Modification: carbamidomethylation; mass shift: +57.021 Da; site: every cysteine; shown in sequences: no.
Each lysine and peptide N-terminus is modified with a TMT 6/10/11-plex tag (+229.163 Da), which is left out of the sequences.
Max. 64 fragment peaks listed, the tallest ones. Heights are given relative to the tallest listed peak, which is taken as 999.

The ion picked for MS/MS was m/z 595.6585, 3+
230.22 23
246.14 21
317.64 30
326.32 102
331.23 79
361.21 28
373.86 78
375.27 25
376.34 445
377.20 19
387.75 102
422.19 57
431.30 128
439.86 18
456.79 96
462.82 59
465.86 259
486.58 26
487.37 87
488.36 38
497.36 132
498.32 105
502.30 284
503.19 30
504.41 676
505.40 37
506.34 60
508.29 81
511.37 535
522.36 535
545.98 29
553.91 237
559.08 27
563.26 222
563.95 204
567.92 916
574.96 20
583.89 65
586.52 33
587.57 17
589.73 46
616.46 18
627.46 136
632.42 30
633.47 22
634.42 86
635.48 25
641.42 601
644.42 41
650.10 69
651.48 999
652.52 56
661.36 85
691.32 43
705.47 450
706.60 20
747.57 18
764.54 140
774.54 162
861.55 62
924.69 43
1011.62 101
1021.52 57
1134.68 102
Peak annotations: 326.32 y3²⁺; 331.23 b3²⁺; 361.21 b1; 376.34 y1; 377.20 y1+i; 387.75 b4²⁺; 431.30 b5²⁺; 462.82 y5²⁺; 487.37 y2-NH3; 488.36 y2-NH3+i; 497.36 y6-H2O²⁺; 502.30 b6-H2O²⁺; 504.41 y2; 505.40 y2+i; 506.34 y6²⁺; 511.37 b6²⁺; 553.91 y7-H2O²⁺; 563.26 y7²⁺; 567.92 b7²⁺; 632.42 b8-H2O²⁺; 634.42 y3-NH3; 641.42 b8²⁺; 644.42 y8²⁺; 651.48 y3; 652.52 y3+i; 661.36 b3; 705.47 b9²⁺; 764.54 y4; 774.54 b4; 861.55 b5; 924.69 y5; 1011.62 y6; 1021.52 b6; 1134.68 b7
Likeliest peptide: MHYISCIFQK
Assignment confidence: very strong
Modifications: only the fixed ones
Molecular formula: C76[13C]8H131N17[15N]2O19S2
Theoretical neutral mass: 1783.9519 Da
Precursor mass error: +1.0 ppm
Bonds covered: 9 of 9
Protein: Ankyrin repeat and MYND domain-containing protein 2 (ANKMY2, Q8IV38)
Order not fixed by the main ion series: none

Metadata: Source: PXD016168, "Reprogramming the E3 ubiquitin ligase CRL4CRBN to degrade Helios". Species of origin: Homo sapiens. The sample: run type: fraction series; strain: Jurkat; material: cells; health: T-cell acute lymphoblastic leukemia cell line; time: 4 hours; tmt channels: vehicle (DMSO) x3, ALV1 1 µM, ALV2 1 µM; fraction: 18. Digestion was done with trypsin. The mass spectrometer used was Orbitrap Fusion Lumos, with CID as the fragmentation method. Low-resolution MS/MS; allow 0.5 m/z on fragment masses.